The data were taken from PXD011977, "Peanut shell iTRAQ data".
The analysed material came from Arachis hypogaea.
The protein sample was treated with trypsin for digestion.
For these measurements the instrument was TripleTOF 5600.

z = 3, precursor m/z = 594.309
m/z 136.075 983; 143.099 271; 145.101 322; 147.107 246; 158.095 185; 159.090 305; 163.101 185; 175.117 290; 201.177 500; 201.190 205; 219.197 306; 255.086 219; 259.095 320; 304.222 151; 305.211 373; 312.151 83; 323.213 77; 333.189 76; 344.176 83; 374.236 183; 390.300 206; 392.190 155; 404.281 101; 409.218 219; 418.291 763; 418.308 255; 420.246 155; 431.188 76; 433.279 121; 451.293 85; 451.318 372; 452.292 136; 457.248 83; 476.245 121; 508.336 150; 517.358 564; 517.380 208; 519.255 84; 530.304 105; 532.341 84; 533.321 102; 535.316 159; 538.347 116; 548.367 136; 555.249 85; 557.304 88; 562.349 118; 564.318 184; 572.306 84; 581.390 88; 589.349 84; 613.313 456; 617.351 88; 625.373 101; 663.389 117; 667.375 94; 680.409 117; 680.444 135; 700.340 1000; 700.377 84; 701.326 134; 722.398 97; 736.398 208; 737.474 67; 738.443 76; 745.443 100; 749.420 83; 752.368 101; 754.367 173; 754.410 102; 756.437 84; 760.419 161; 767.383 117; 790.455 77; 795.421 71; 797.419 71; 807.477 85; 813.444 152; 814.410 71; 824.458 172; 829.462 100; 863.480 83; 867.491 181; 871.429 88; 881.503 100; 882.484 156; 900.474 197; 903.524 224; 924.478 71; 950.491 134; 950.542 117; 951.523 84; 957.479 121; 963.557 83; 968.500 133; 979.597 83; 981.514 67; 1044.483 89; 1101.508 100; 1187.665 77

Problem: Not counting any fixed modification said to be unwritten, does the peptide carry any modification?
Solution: Yes (an iTRAQ 8-plex tag on the N-terminus).

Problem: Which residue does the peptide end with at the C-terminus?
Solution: R, that is, arginine.

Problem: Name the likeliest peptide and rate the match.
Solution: [iTRAQ8plex]-IVYGSGSISGFFSR 99%

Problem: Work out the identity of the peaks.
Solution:
y6 700.34
imm. Y 136.08
b1 418.29
b2 517.36
y5 613.31
cleaved tag 305.21
y1 175.12
y3 409.22
a1 390.30
y8 900.47
y1-NH3 158.10
y3-NH3 392.19
y9 957.48
b7-H2O 950.54
b6 881.50
b6-H2O 863.48
y7-H2O 795.42

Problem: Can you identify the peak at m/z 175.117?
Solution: That's y1 at m/z 175.117, in other words the last residue (R), charge 1+.

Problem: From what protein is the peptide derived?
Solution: Aspartic proteinase (Ahy_B09g096232, A0A444XJA2), residues 146 to 159 (shared; other genes: 1).

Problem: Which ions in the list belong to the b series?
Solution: b1, b2 and b6.